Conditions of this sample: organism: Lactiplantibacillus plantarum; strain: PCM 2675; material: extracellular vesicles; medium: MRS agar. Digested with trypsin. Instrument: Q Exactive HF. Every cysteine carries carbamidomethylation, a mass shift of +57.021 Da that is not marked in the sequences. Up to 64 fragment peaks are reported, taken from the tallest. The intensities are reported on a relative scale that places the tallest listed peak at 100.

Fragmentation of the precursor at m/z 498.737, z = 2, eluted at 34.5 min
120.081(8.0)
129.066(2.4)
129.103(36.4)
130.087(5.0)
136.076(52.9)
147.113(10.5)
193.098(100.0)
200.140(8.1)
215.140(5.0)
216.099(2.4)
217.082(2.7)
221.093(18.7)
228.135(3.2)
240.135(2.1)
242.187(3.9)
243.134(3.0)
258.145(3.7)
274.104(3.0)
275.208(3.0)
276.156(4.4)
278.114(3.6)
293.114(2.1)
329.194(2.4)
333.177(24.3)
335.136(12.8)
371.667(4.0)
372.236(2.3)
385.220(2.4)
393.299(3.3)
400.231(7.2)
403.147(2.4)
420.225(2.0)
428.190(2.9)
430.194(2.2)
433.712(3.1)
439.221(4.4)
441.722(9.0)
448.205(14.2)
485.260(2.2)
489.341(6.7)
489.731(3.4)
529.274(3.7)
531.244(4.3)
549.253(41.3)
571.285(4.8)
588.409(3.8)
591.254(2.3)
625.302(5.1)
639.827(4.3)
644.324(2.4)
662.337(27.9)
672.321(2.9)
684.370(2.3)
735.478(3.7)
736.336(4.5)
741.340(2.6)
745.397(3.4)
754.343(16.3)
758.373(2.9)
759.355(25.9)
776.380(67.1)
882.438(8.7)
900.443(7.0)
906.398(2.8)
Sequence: GYNLTDGEK (prob. 0.99)
Mods: none
Molecular formula: C42H65N11O17
Calculated mass: 995.4560 Da
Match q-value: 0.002
Order not fixed by the main ion series: G1-Y2
Labelled peaks:
129.103 → y1-H2O
130.087 → y1-NH3
136.076 → Y immonium
147.113 → y1
193.098 → a2
200.140 → internal NL-CO
215.140 → internal LT
217.082 → internal TD
221.093 → b2
228.135 → internal NL
258.145 → y2-H2O
274.104 → internal TDG
276.156 → y2
278.114 → internal YN
333.177 → y3
335.136 → b3
403.147 → internal TDGE
430.194 → y4-H2O
448.205 → y4
489.731 → p-H2O++
531.244 → y5-H2O
549.253 → y5
644.324 → y6-H2O
662.337 → y6
758.373 → y7-H2O
759.355 → y7-NH3
776.380 → y7